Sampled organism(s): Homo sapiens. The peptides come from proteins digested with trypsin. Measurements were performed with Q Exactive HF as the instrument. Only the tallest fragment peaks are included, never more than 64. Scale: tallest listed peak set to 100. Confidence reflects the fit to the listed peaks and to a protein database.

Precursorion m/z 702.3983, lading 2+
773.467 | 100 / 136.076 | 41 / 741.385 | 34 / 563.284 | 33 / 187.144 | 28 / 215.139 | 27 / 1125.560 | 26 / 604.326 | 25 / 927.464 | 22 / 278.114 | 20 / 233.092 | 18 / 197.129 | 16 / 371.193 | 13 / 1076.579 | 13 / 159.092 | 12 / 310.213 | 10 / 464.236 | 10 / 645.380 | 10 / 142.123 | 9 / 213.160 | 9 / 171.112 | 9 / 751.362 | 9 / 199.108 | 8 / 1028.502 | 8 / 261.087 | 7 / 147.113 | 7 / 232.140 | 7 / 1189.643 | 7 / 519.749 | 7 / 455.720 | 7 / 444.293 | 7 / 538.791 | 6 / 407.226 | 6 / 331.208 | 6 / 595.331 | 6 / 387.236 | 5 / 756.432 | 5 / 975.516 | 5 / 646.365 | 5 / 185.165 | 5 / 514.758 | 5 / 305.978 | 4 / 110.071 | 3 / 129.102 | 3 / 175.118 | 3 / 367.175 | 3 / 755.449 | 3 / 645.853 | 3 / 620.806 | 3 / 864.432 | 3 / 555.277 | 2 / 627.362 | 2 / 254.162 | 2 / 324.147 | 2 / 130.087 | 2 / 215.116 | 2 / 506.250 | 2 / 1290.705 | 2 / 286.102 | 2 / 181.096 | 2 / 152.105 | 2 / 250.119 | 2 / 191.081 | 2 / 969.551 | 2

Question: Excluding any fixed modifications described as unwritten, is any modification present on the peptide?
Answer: No.

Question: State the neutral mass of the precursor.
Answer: Applying (m/z − 1.00728) × 2 yields 1402.782 Da.

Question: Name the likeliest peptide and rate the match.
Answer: ITLTSDPRLPYK - 99%

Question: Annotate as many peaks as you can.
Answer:
- 129.102: y1-18
- 130.087: y1-17
- 136.076: imm(Y)
- 147.113: y1
- 187.144: a2
- 197.129: b2-18
- 215.139: b2
- 254.162: internal PR
- 310.213: b3-18
- 387.236: y6(2+)
- 407.226: y3
- 538.791: y9(2+)
- 595.331: y10(2+)
- 627.362: internal PRLPY
- 645.853: y11(2+)
- 756.432: y6-17
- 773.467: y6
- 975.516: y8
- 1076.579: y9
- 1189.643: y10
- 1290.705: y11
Apparently also in the isolation window: YNPTWHC[+57.0215]IVGR, charge 2, m/z 701.84; its peaks: y1 175.118, y2 232.140, b2 278.114, y3 331.208, y4 444.293, y5 604.326, y6 741.385, y7 927.464, y8 1028.502, y9 1125.560